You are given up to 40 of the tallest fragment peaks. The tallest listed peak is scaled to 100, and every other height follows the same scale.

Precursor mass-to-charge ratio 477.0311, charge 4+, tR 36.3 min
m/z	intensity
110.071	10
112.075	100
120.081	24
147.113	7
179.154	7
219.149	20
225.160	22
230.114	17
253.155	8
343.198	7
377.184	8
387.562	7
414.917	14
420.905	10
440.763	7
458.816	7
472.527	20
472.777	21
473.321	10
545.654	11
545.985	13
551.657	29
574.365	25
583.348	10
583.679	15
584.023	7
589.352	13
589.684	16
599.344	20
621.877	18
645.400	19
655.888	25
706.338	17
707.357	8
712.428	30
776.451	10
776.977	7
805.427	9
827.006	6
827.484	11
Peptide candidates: {"[Acetyl]-PITQLLGRTHTATGIRK": 0.99}
PTMs: acetylation on the N-terminus; Elemental formula: C83H145N27O24; Monoisotopic mass: 1904.0956 Da; Error: -0.1 ppm; Bond coverage: 10 of 16; Neutral mass: 1904.095 Da
Ion assignments:
| m/z | ion |
|---|---|
| 112.08 | a1 |
| 712.43 | y13^2 |
| 551.66 | y15^3 |
| 574.37 | y5 |
| 655.89 | y12^2 |
| 225.16 | a2 |
| 472.78 | precursor-NH3^4 |
| 599.34 | y11^2 |
| 472.53 | precursor-H2O^4 |
| 645.40 | y6 |
| 230.11 | int. TQ |
| 589.68 | y16^3+i |
| 589.35 | y16^3 |
| 473.32 | y4 |
| 776.45 | y14^2 |
| 110.07 | immonium H |
| 420.91 | b11^3 |
| 253.16 | b2 |
| 147.11 | y1 |
| 343.20 | int. ITQ |

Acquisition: Material from Homo sapiens was analysed. The study builds a mass spectrometry based draft of the human proteome from many human tissues, body fluids and cell lines, with the aim of detecting as many proteins as possible, including 'missing proteins'. These runs appear to be the adopted collection in which each sample was split into about 24 fractions, each measured separately. The proteins had been digested by trypsin. Precursor fragmentation: HCD.